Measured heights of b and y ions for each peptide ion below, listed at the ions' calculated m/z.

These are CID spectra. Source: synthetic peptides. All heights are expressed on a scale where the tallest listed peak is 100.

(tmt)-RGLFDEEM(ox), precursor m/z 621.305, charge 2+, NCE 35
295.096 1 y2
352.226 3 b4 2+
386.271 2 b1
409.740 100 b5 2+
424.138 2 y3
474.261 23 b6 2+
539.165 43 y4
556.377 10 b3
686.234 3 y5
703.445 3 b4
818.472 16 b5
856.339 2 y7
947.515 2 b6
1076.557 7 b7

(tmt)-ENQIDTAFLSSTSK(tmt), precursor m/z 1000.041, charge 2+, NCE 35
359.213 9 b1
376.276 11 y1
463.308 13 y2
473.256 8 b2
564.355 10 y3
601.314 30 b3
651.387 20 y4
714.398 20 b4
738.419 39 y5
829.425 100 b5
851.504 27 y6
930.473 21 b6
1001.510 5 b7
1069.609 16 y8
1148.578 26 b8
1170.657 85 y9
1261.663 20 b9
1285.684 35 y10
1348.695 7 b10
1398.768 12 y11
1435.727 3 b11
1526.826 2 y12
1536.774 2 b12
1623.806 3 b13
1640.869 4 y13

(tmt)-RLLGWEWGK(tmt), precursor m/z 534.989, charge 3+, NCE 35
193.639 2 b1 2+
250.181 2 b2 2+
306.723 2 b3 2+
310.192 3 y3 2+
335.234 5 b4 2+
376.276 13 y1
386.271 3 b1
428.274 13 b5 2+
433.297 61 y2
492.795 100 b6 2+
496.264 2 y6 2+
499.355 7 b2
585.835 23 b7 2+
612.439 2 b3
614.345 6 b8 2+
619.377 56 y3
669.461 3 b4
748.419 8 y4
855.540 4 b5
934.498 1 y5
984.583 10 b6
991.520 1 y6
1104.604 1 y7

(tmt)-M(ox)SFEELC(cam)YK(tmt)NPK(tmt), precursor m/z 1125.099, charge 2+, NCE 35
376.276 13 y1
377.206 5 b1
464.238 2 b2
473.328 100 y2
587.371 38 y3
611.306 3 b3
634.365 5 y6 2+
690.907 15 y7 2+
740.349 12 b4
755.429 22 y8 2+
819.950 5 y9 2+
831.917 7 b9 2+
869.391 32 b5
888.939 22 b10 2+
893.484 10 y10 2+
937.465 41 b11 2+
944.629 43 y4
982.475 21 b6
1107.693 32 y5
1142.506 11 b7
1267.723 49 y6
1305.569 16 b8
1380.807 51 y7
1509.850 40 y8
1638.893 15 y9
1662.827 41 b9
1776.870 74 b10
1785.961 11 y10
1872.993 21 y11
1873.923 12 b11

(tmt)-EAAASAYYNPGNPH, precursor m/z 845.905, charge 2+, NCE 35
253.130 13 y2
359.213 10 b1
367.172 2 y3
424.194 3 y4
430.250 5 b2
481.212 1 y8 2+
501.287 9 b3
521.247 47 y5
560.246 1 y10 2+
572.324 16 b4
631.283 2 y12 2+
635.290 15 y6
659.356 7 b5
666.802 1 y13 2+
730.393 19 b6
798.353 7 y7
893.457 30 b7
961.416 8 y8
1032.453 4 y9
1056.520 38 b8
1119.485 8 y10
1170.563 100 b9
1190.522 30 y11
1261.560 4 y12
1267.616 3 b10
1324.637 7 b11
1332.597 5 y13
1438.680 79 b12
1535.733 21 b13

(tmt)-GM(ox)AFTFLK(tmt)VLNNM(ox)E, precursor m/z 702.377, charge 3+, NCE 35
295.096 4 y2
409.139 6 y3
505.264 2 b3
523.182 17 y4
603.342 1 y8 2+
636.266 8 y5
652.333 3 b4
676.876 2 y9 2+
685.899 24 b8 2+
735.334 29 y6
753.380 1 b5
791.975 100 b10 2+
800.934 1 y11 2+
836.453 12 y12 2+
848.997 38 b11 2+
900.449 2 b6
906.018 20 b12 2+
979.536 2 b13 2+
1092.592 1 y7

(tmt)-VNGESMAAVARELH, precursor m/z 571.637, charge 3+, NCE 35
269.161 6 y2
362.709 2 y6 2+
398.203 4 y3
433.746 6 y8 2+
443.282 2 b2
499.266 2 y9 2+
500.303 2 b3
542.782 2 y10 2+
554.305 8 y4
607.303 1 y11 2+
625.342 14 y5
629.346 6 b4
658.353 8 b11 2+
692.836 1 y13 2+
716.378 15 b5
722.874 43 b12 2+
724.410 19 y6
779.416 100 b13 2+
795.447 11 y7
847.418 7 b6
866.484 6 y8
918.455 3 b7
989.492 4 b8

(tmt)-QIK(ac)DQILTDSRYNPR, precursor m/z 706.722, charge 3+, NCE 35
272.172 6 y2
321.213 5 b3 2+
353.193 2 y5 2+
358.229 12 b1
378.726 5 b4 2+
386.215 3 y3
396.709 82 y6 2+
442.756 4 b5 2+
454.223 2 y7 2+
471.313 19 b2
499.298 10 b6 2+
504.746 3 y8 2+
549.278 16 y4
555.840 4 b7 2+
561.289 6 y9 2+
606.363 4 b8 2+
617.831 4 y10 2+
641.418 31 b3
663.877 11 b9 2+
681.860 100 y11 2+
739.373 9 y12 2+
756.445 63 b4
785.444 10 b11 2+
792.411 12 y6
824.426 10 y13 2+
866.975 5 b12 2+
880.968 23 y14 2+
884.504 24 b5
907.438 3 y7
923.997 35 b13 2+
972.523 17 b14 2+
997.588 12 b6
1008.486 1 y8
1110.672 5 b7
1211.720 1 b8
1326.747 22 b9
1362.712 2 y11